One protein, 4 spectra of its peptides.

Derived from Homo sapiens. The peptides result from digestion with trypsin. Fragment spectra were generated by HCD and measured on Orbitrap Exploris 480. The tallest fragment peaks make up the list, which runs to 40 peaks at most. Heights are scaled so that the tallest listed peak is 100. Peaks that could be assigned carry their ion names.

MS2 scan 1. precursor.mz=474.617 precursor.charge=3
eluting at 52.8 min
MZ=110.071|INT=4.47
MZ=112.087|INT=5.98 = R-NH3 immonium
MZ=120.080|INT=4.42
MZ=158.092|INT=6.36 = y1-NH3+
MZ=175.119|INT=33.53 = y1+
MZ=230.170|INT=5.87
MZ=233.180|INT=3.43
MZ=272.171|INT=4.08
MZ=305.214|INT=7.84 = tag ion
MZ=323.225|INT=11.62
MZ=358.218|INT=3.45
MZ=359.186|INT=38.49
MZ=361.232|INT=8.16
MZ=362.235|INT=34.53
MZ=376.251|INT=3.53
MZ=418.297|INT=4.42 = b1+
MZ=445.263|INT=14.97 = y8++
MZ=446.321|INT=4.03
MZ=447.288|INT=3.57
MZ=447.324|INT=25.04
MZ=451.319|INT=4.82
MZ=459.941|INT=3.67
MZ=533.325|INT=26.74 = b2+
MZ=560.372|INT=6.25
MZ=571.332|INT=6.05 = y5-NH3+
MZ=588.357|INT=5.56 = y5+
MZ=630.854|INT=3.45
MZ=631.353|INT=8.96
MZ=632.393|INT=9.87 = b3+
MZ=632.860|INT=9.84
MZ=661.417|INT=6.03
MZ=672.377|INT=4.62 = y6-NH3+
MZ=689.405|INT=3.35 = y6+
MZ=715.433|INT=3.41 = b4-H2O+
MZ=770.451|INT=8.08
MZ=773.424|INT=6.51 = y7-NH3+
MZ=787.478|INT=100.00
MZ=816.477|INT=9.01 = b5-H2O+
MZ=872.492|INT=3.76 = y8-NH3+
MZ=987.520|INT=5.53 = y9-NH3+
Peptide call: [TMTpro]-LDVTTSIGRR
Probability correct: 0.99

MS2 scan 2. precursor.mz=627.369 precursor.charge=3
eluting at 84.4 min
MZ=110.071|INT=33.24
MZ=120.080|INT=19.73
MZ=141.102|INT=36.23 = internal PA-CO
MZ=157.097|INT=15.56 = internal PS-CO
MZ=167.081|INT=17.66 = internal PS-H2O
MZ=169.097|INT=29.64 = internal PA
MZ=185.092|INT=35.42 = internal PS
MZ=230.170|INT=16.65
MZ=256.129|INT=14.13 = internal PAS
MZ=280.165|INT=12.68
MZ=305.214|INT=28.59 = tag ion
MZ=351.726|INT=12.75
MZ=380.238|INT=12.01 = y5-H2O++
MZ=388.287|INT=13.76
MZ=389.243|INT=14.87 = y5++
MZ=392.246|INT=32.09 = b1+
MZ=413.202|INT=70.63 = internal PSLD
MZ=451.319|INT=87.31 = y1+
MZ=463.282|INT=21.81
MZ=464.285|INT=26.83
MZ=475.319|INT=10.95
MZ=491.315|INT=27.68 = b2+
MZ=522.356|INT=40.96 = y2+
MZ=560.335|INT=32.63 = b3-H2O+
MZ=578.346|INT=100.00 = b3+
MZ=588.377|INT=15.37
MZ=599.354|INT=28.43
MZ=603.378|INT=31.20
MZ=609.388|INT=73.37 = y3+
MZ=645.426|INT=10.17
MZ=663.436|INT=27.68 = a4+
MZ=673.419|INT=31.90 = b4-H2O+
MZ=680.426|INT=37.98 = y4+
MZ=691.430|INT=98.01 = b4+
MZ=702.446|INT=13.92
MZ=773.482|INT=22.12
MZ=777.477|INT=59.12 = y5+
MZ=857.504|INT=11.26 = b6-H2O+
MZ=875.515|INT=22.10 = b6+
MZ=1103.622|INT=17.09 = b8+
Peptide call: [TMTpro]-SVSLPSLDPASAK[TMTpro]
Probability correct: 0.99

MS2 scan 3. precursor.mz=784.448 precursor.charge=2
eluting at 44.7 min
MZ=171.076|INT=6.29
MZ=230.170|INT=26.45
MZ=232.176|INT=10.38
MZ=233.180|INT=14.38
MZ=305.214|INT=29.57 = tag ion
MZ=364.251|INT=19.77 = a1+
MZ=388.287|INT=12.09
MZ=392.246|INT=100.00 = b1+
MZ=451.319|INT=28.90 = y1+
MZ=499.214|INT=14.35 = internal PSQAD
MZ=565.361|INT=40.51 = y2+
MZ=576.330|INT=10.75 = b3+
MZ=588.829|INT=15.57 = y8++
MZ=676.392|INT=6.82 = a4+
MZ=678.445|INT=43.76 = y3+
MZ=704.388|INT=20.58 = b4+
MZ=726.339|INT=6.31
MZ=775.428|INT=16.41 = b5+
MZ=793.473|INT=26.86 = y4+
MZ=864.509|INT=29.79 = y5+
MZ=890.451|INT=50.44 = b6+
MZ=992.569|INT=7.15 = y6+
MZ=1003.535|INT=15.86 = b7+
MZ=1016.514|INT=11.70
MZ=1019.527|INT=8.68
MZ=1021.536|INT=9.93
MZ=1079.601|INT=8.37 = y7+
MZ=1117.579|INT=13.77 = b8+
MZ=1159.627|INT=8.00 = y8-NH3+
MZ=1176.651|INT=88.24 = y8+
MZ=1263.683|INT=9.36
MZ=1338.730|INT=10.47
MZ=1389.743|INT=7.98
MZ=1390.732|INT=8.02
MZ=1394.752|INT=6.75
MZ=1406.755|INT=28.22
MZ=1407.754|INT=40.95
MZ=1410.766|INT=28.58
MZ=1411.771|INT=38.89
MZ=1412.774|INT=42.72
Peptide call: [TMTpro]-SPSQADINK[TMTpro]
Probability correct: 0.99

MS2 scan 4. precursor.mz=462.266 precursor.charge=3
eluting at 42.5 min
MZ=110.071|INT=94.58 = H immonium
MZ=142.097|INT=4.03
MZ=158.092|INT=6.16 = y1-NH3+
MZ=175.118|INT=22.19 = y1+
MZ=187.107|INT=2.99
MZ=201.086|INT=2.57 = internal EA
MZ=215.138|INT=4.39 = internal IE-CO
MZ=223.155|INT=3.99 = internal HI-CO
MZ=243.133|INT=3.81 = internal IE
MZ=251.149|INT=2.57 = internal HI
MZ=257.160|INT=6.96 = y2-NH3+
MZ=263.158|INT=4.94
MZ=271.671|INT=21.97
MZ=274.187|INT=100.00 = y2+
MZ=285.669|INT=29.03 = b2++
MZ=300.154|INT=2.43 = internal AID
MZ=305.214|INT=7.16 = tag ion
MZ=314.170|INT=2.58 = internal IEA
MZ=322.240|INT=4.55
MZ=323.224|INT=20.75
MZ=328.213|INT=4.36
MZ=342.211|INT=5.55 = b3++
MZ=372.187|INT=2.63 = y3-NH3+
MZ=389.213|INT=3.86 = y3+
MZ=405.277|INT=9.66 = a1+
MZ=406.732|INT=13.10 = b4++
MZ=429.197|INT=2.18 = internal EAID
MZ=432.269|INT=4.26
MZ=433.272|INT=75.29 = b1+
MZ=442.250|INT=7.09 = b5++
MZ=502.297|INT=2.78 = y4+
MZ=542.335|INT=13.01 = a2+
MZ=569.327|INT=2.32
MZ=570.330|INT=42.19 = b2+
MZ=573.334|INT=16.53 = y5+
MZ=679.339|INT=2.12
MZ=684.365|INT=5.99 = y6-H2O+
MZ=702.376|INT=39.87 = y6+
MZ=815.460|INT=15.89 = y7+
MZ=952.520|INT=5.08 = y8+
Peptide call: [TMTpro]-QHIEAIDVR
Probability correct: 0.99

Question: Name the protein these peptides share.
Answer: Apolipoprotein B-100 (APOB, P04114).